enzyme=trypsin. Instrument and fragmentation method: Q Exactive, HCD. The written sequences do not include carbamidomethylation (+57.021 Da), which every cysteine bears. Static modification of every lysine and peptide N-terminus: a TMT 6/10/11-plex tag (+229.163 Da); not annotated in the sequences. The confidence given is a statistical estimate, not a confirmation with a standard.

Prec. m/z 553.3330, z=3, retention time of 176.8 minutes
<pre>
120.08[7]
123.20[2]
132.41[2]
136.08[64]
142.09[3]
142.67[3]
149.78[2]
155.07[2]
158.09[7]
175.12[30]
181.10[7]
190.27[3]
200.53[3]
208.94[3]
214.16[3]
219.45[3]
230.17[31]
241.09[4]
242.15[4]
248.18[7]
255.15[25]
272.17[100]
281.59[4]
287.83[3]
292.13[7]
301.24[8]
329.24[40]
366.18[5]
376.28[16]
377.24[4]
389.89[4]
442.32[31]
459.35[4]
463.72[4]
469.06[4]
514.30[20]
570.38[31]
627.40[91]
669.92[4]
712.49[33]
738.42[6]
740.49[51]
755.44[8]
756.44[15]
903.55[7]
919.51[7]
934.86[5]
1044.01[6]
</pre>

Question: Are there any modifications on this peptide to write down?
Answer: None.

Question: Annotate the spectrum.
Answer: 272.17 [y2], 627.40 [b4], 136.08 [immonium Y], 740.49 [b5], 329.24 [b1], 712.49 [a5], 442.32 [b2], 570.38 [b3], 230.17 [intact tag], 175.12 [y1], 255.15 [y2-NH3], 514.30 [y4], 301.24 [a1], 755.44 [y6], 158.09 [y1-NH3], 903.55 [b6], 292.13 [internal YQ], 738.42 [y6-NH3], 242.15 [internal LQ], 214.16 [internal LQ-CO]

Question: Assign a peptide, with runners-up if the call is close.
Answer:
1. VLQGLYQLLEPR (firm, 99%)

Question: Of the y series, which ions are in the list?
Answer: y1, y2, y4 and y6.

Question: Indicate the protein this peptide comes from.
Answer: V-type proton ATPase subunit E 1 (ATP6V1E1, P36543), residues 120 to 131.

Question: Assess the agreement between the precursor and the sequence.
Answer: Expected m/z 553.3328; deviation +0.4 ppm.